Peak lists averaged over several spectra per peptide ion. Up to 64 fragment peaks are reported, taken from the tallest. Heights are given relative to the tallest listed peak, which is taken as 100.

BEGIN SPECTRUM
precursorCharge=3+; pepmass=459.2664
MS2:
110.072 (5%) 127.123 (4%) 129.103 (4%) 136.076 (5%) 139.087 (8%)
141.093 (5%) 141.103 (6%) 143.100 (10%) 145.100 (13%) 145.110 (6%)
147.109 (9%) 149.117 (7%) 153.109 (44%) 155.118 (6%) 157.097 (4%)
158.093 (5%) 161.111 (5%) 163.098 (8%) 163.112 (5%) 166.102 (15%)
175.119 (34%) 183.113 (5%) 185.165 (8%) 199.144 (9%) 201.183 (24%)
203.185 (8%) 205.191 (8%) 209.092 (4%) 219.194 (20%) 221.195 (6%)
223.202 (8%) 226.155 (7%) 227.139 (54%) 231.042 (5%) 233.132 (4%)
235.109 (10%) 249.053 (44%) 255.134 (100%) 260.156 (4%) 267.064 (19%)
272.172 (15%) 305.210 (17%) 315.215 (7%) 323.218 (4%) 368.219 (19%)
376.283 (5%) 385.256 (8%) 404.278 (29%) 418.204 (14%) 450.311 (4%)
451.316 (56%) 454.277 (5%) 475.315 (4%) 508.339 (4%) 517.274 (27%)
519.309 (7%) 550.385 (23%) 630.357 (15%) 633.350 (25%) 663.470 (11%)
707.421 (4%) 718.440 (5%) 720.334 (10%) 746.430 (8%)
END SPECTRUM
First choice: (itraq8)-VN(deam)GGLLVQDR, very strong, 99%
Mods: an iTRAQ 8-plex tag on the N-terminus and deamidation on N2
Chemical formula: C52[13C]7H102N17[15N]O19
Calculated mass: 1374.7774 Da
Intensity explained: 22%
Bond coverage: 7 of 9
From protein: Bifunctional purine biosynthesis protein PurH (purH, P15639)
Residues: 382-391
Species: Escherichia coli
Order taken from the database: Q8-D9
Explained peaks:
mz,ion
175.12,y1 +R
418.20,y3 +QD
517.27,y4 +V
630.36,y5 +L
404.28,b1 +(itraq8)-V
519.31,b2 +N(deam)
633.35,b4 +GG
746.43,b5 +L
158.09,y1-NH3
376.28,a1
718.44,a5
305.21,cleaved tag

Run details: The sample was obtained from Escherichia coli. For these spectra the fragmentation method was HCD.